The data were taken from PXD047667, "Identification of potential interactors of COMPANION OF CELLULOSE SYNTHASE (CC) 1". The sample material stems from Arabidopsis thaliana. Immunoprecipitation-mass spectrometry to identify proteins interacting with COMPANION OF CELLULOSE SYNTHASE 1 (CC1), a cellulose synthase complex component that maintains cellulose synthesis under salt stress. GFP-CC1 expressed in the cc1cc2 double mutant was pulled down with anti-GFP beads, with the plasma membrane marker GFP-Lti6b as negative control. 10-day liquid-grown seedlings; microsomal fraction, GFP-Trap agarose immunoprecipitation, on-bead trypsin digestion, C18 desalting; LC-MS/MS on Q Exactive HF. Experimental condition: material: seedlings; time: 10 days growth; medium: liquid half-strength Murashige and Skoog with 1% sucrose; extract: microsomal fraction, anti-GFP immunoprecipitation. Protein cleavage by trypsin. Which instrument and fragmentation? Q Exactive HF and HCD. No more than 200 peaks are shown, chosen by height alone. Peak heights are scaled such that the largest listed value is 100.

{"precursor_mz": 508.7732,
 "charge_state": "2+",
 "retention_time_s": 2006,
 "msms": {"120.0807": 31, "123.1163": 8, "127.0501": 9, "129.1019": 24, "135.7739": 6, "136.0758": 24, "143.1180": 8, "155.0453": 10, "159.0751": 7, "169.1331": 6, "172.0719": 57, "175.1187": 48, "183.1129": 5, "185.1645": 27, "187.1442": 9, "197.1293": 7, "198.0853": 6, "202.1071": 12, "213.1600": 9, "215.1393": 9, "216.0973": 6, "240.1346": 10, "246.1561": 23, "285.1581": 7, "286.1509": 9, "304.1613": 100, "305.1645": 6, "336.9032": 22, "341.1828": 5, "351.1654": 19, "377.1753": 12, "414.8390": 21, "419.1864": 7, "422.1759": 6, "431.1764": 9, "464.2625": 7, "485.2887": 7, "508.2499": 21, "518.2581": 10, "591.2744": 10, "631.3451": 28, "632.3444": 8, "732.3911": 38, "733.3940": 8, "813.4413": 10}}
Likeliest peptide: GNLTIVDER
Match confidence: 0.99
Close rivals: -
Modified residues: none | Matched intensity: 54% | Cleavages seen: 7 of 8 | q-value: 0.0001
Identified fragments: 304.16 [y_2], 172.07 [b_2], 175.12 [y_1], 732.39 [y_6], 631.35 [y_5], 185.16 [IV-CO internal], 518.26 [y_4], 155.05 [b_2-NH3], 187.14 [LT-CO internal], 286.15 [y_2-H2O], 213.16 [IV internal], 215.14 [LT internal], 733.39 [y_6 M+1], 632.34 [y_5 M+1], 285.16 [b_3], 197.13 [LT-H2O internal], 419.19 [y_3], 305.16 [y_2 M+1]